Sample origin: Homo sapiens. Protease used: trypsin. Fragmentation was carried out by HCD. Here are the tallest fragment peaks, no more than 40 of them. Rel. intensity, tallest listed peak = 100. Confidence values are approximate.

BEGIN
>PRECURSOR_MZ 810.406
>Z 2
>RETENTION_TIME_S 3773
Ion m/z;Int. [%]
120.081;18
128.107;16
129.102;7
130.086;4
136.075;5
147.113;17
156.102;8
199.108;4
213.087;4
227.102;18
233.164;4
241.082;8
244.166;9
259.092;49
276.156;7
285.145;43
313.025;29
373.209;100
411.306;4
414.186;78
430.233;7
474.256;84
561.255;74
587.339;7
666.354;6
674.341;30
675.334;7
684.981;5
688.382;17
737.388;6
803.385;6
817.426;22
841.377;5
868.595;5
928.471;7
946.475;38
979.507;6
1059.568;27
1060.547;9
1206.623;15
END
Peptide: (+42.01)-IEEFLEETLTPEK (confidence 99%)
Intensity explained: 83%; Bonds covered: 12 of 12; Taxon: Homo sapiens; Residues the ladder does not order: none
Annotation:
120.081 imm(F)
128.107 a1
129.102 y1-H2O
130.086 y1-NH3
147.113 y1
156.102 b1
199.108 TP internal
227.102 PE internal
241.082 EE-H2O internal
259.092 EE internal
276.156 y2
285.145 b2
373.209 y3
414.186 b3
474.256 y4
561.255 b4
587.339 y5
674.341 b5
688.382 y6
803.385 b6
817.426 y7
928.471 y8-H2O
946.475 y8
1206.623 y10